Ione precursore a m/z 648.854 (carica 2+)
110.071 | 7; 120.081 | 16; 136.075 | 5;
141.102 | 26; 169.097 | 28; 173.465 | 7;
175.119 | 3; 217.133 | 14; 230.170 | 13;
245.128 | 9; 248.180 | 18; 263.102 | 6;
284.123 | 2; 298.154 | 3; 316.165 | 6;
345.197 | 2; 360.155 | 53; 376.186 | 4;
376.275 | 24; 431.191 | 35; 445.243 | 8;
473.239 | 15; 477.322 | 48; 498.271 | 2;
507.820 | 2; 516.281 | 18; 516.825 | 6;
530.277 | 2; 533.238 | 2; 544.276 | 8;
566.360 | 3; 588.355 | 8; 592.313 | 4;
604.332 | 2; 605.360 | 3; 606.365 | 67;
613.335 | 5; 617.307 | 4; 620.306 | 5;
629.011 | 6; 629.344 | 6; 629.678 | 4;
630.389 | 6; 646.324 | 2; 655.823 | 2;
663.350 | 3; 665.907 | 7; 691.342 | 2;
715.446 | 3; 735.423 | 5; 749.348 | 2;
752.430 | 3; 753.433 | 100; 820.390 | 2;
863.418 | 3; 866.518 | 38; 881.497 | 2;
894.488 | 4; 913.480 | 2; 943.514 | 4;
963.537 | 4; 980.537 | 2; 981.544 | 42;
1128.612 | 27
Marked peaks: [(376.275, "y1"), (477.322, "y2"), (606.365, "y3"), (753.433, "y4"), (866.518, "y5"), (981.544, "y6"), (1128.612, "y7"), (613.335, "y8++"), (169.097, "b2"), (316.165, "b3"), (431.191, "b4"), (544.276, "b5"), (691.342, "b6"), (820.390, "b7"), (588.355, "y3-H2O"), (735.423, "y4-H2O"), (963.537, "y6-H2O"), (604.332, "y8-H2O++"), (298.154, "b3-H2O"), (141.102, "a2"), (516.281, "a5"), (663.350, "a6"), (217.133, "int(PF-CO)"), (245.128, "int(PF)"), (263.102, "int(FD)"), (360.155, "int(PFD)"), (376.186, "int(FDL)"), (473.239, "int(PFDL)"), (620.306, "int(PFDLF)"), (749.348, "int(PFDLFE)"), (120.081, "immonium F"), (230.170, "intact tag")]
Proposed sequence: APFDLFETK[+229.1629]
Confidence in the match: 99%
Close rivals: none in contention
PTMs: a TMT 6/10/11-plex tag on K9; Backbone bonds with an ion: 8 of 8; Source protein: Heat shock protein hsp90-like protein (CTHT_0068330, G0SH15); Protein positions: 328-336; Protein's organism: Chaetomium thermophilum; Stretches of unproven order: none

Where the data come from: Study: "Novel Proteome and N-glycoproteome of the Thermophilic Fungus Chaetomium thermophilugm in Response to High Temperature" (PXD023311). The biological material was derived from Thermochaetoides thermophila. Experimental condition: strain: CGMCC 3.17990; material: mycelium; medium: CCM medium; time: 3 days growth; temperature: 30, 50 and 55 °C mixed in one TMT set; fraction: 15. Proteolysis: trypsin. The spectra come from Q Exactive Plus, and fragmentation was by HCD.